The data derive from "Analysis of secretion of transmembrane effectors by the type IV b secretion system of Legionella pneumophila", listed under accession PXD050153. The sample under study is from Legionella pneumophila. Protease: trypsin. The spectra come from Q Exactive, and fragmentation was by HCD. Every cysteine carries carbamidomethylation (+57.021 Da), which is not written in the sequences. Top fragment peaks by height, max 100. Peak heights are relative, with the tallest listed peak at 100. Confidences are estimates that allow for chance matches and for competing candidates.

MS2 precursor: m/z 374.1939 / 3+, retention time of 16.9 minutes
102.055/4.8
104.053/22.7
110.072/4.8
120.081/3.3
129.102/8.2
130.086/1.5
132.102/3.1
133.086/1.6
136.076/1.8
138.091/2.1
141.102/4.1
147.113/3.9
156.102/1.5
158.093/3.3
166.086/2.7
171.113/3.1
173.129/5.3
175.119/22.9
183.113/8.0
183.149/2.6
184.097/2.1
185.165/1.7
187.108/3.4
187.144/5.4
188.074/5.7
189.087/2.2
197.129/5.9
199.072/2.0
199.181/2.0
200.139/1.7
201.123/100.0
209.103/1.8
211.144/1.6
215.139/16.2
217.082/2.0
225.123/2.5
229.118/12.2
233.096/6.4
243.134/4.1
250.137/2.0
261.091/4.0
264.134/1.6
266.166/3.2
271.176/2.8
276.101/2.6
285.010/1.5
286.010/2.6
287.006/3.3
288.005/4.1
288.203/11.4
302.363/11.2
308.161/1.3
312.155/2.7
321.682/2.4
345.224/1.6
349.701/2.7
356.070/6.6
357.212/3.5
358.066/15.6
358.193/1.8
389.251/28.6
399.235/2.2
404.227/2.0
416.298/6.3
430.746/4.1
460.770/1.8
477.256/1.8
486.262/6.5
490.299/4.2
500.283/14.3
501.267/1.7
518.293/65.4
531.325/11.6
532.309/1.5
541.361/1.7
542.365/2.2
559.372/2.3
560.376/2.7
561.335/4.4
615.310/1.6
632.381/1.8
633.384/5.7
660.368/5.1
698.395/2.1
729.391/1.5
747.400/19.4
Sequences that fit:
#1 MELSEDKIR [confident, 99%]
Modifications: none; Chemical formula: C46H81N13O17S; Error: +0.4 ppm; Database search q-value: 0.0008; Order taken from the database: M1-E2
Fragment matches:
m/z 102.055: E immonium
m/z 104.053: M immonium
m/z 158.093: y1-NH3
m/z 175.119: y1
m/z 200.139: y3-NH3²⁺
m/z 233.096: a2
m/z 261.091: b2
m/z 266.166: y4²⁺
m/z 271.176: y2-NH3
m/z 288.203: y2
m/z 321.682: y5-H2O²⁺
m/z 357.212: int DKI
m/z 416.298: y3
m/z 430.746: y7²⁺
m/z 486.262: y8-H2O²⁺
m/z 531.325: y4
m/z 660.368: y5
m/z 729.391: y6-H2O
m/z 747.400: y6